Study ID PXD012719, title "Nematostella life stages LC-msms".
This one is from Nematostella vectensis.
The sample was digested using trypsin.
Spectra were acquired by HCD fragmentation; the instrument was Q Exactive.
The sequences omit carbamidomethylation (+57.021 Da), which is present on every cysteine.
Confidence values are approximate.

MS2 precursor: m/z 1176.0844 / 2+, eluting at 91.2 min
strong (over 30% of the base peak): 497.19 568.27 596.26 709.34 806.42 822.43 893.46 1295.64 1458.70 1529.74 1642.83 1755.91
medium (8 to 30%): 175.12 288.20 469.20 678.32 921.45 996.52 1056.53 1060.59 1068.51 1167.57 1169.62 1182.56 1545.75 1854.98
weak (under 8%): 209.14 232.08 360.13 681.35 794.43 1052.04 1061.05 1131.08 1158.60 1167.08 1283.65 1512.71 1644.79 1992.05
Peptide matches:
- ACQHVILAYLNFDKCTELR	very high
Modifications: only the fixed ones | Molecular formula: C103H163N29O30S2 | Calculated monoisotopic mass: 2350.1562 Da | Error: -0.8 ppm | Intensity explained: 95% | Backbone bonds with an ion: 15 of 18 | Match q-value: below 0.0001 | Taxon: Nematostella vectensis | Observed mass: 2350.154 Da
Ion assignments:
175.12,y1
288.20,y2
678.32,y5
806.42,y6
921.45,y7
1068.51,y8
1182.56,y9
1295.64,y10
1458.70,y11
1529.74,y12
1642.83,y13
1755.91,y14
1854.98,y15
1992.05,y16
996.52,y16++
232.08,b2
360.13,b3
497.19,b4
596.26,b5
709.34,b6
822.43,b7
893.46,b8
1056.53,b9
1169.62,b10
1283.65,b11
1545.75,b13
1512.71,y12-NH3
1052.04,y17-NH3++
469.20,a4
568.27,a5
681.35,a6
794.43,a7
1167.08,precursor-H2O++
1167.57,precursor-NH3++